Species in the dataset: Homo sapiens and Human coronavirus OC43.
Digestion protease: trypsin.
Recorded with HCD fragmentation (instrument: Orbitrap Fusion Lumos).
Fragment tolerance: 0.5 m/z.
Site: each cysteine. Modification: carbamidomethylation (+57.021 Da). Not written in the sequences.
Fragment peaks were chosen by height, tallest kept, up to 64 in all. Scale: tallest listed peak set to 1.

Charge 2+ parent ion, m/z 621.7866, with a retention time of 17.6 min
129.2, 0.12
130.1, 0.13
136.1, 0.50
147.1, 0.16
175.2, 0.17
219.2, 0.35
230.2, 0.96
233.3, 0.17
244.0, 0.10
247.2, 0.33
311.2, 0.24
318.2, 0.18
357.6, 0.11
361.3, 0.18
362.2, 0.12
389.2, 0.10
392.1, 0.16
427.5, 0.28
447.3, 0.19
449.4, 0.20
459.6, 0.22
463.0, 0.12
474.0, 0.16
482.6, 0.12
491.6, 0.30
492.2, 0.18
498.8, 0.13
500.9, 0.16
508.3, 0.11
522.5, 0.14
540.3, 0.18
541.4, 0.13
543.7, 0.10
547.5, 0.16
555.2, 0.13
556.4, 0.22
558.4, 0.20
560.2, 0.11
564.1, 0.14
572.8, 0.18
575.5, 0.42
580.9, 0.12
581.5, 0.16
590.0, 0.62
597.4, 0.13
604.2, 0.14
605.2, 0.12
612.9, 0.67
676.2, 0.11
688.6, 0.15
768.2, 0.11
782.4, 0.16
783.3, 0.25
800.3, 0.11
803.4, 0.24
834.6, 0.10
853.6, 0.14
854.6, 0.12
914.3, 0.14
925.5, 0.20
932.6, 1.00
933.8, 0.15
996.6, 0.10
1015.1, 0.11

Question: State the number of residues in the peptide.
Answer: 10 amino acid residues.

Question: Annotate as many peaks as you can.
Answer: 147.1 is y1 +K; 447.3 is y4 +SNV; 575.5 is y5 +Q; 688.6 is y6 +I; 803.4 is y7 +D; 932.6 is y8 +E; 540.3 is y9^2 +M[+15.9949]; 311.2 is b2 +YM[+15.9949]; 555.2 is b4 +ED; 129.2 is y1-H2O; 558.4 is y5-NH3; 612.9 is prec-H2O^2; 933.8 is y8 iso1

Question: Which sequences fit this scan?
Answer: YM[+15.9949]EDIQSNVK, 99%

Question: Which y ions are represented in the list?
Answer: y1, y4, y5, y6, y7, y8 and y9.